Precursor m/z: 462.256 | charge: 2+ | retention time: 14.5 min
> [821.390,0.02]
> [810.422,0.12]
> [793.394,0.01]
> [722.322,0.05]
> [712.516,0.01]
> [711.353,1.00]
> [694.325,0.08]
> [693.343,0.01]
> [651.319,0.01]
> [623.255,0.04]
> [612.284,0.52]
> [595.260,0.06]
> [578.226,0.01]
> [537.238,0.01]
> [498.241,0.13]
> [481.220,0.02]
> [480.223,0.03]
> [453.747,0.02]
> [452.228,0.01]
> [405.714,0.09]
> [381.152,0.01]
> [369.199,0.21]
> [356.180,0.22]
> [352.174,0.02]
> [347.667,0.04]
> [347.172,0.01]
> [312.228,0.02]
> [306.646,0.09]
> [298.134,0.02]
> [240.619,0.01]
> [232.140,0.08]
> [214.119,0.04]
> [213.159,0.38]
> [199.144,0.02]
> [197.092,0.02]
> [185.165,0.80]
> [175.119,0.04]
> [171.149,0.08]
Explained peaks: 175.119 (y1 +R), 232.140 (y2 +G), 369.199 (y3 +H), 498.241 (y4 +E), 612.284 (y5 +N), 306.646 (y5++), 711.353 (y6 +V), 356.180 (y6++), 810.422 (y7 +V), 405.714 (y7++), 213.159 (b2 +LV), 312.228 (b3 +V), 352.174 (y3-NH3), 481.220 (y4-NH3), 240.619 (y4-H2O++), 595.260 (y5-NH3), 298.134 (y5-NH3++), 693.343 (y6-H2O), 694.325 (y6-NH3), 347.172 (y6-H2O++), 347.667 (y6-NH3++), 793.394 (y7-NH3), 185.165 (a2), 453.747 (parent-NH3++), 171.149 (int(VV-CO)), 199.144 (int(VV)), 214.119 (int(VN)), 381.152 (int(NEH)), 480.223 (int(VNEH))
Peptide call: LVVNEHGR
Assignment confidence: very strong, 99%
Lower-ranked matches: none in contention
PTMs: none
Molecular formula: C39H66N14O12
Monoisotopic mass: 922.4985 Da
Share of listed intensity explained: 96%
Backbone bonds with an ion: 7 of 7
Source protein: Uncharacterized HTH-type transcriptional regulator YeiE (yeiE, P0ACR6)
Protein's organism: Escherichia coli

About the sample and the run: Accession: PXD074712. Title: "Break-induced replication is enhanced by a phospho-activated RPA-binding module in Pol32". The study's record names Escherichia coli and Saccharomyces cerevisiae. Recorded for this sample: material: recombinant Trx-Pol32 RBM (aa 248-264) fusion protein expressed in E. coli; treatment: in vitro kinase reaction with TAP-tagged Rim11. Protease used: trypsin. Precursors were fragmented using HCD; instrument: Orbitrap Exploris 480.